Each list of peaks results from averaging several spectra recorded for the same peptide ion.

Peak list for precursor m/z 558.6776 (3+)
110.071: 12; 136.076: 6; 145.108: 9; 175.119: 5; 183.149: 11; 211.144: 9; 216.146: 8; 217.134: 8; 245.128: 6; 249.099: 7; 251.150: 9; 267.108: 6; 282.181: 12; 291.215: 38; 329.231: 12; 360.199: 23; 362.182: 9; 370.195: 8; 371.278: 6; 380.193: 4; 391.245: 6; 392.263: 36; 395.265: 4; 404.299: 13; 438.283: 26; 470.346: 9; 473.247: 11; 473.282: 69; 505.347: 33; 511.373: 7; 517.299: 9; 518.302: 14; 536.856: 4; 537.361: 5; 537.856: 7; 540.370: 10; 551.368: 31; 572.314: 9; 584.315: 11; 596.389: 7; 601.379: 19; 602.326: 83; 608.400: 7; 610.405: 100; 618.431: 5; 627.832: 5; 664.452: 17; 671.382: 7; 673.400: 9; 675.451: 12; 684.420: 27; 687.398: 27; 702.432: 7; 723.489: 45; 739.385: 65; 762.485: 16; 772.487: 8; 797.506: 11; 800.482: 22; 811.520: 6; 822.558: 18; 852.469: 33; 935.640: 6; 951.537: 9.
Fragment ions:
- y1+ +R, 175.119
- y4+ +GAG, 360.199
- y5+ +L, 473.282
- y6+ +E, 602.326
- y7+ +H, 739.385
- y7++, 370.195
- y8+ +L, 852.469
- y9+ +V, 951.537
- y13++, 673.400
- b1+ +(itraq4)-A, 216.146
- b2+ +L, 329.231
- b5+ +PLA, 610.405
- b6+ +L, 723.489
- b7+ +V, 822.558
- b8+ +L, 935.640
- b9++ +H, 536.856
- b10++ +E, 601.379
- y6-H2O+, 584.315
- int. LP-CO, 183.149
- int. LP, 211.144
- int. HE-H2O, 249.099
- int. LH, 251.150
- int. HE, 267.108
- int. PLA, 282.181
- int. LHE-H2O, 362.182
- int. LHE, 380.193
- int. LPLA, 395.265
- imm. H, 110.071
- whole tag, 145.108
- b9++ isotope, 537.361
Candidate: (itraq4)-ALPLALVLHELGAGR [99%]
PTMs: an iTRAQ 4-plex tag on the N-terminus
Formula: C74[13C]3H132N21[15N]O19
Theoretical neutral mass: 1673.0110 Da
Matched intensity: 57%

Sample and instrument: The sample analysed here came from Plasmodium falciparum. Fragmentation was carried out by HCD.